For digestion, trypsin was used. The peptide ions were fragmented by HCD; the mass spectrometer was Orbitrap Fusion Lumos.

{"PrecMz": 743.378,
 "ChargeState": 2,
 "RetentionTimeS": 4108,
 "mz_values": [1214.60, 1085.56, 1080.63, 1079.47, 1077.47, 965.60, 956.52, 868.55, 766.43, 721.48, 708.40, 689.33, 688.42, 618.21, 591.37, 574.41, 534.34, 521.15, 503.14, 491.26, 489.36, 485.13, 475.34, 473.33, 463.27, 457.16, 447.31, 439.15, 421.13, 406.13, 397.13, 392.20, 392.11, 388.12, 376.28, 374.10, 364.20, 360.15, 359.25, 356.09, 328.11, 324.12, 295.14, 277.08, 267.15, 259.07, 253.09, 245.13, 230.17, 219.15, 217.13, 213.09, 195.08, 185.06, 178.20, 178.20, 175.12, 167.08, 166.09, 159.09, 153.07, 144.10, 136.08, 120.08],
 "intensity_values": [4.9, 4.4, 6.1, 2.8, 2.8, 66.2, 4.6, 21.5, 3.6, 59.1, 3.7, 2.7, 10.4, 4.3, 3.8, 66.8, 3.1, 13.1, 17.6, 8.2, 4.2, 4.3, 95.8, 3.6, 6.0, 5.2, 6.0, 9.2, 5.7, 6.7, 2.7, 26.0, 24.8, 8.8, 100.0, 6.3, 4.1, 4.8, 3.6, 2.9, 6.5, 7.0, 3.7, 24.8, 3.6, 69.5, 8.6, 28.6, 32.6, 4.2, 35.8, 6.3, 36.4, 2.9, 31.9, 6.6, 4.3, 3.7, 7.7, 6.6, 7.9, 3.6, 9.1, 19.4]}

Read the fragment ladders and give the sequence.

Given a precursor m/z of 743.378 and a charge of 2+, the neutral mass equals 1484.741 Da.

y ladder as read from the C-terminus, with water plus a proton (19.018) as the base:
y1 376.28: +357.26 = K(+229.16)
y2 475.34: +99.06 = V
y3 574.41: +99.07 = V
y4 721.48: +147.07 = F
y5 868.55: +147.07 = F
y6 965.60: +97.05 = P
y7 1080.63: +115.03 = D
From the last y ion to the intact peptide (MH+): 405.12 = an unresolved gap

The b-ion series, read from the N-terminus, with a start of 1.007 (one proton):
b2 277.08: +276.07 = a gap, perhaps E + M(+15.99)
b3 406.13: +129.05 = E
b4 521.15: +115.02 = D
b5 618.21: +97.06 = P

That gives [gap 276.07]EDPFFVVK(tmt); these steps do not settle the rest.

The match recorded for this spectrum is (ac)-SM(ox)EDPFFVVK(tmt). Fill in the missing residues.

(ac)-SM(ox) weighs 276.078, for the gap of 276.07.
Peptide mass: 1484.742 Da (calculated).

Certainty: almost certain, 99%
Peak identities: 120.08 [imm. F], 213.09 [b2-CH4SO], 217.13 [PF-CO internal], 230.17 [whole tag], 245.13 [PF internal], 259.07 [b2-H2O], 267.15 [FF-CO internal], 277.08 [b2], 295.14 [FF internal], 359.25 [y1-NH3], 360.15 [DPF internal], 374.10 [M(ox)ED-H2O internal], 376.28 [y1], 388.12 [b3-H2O], 392.11 [M(ox)ED internal], 392.20 [PFF internal], 406.13 [b3], 457.16 [b4-CH4SO], 475.34 [y2], 491.26 [PFFV internal], 503.14 [b4-H2O], 521.15 [b4], 574.41 [y3], 618.21 [b5], 721.48 [y4], 868.55 [y5], 965.60 [y6], 1080.63 [y7]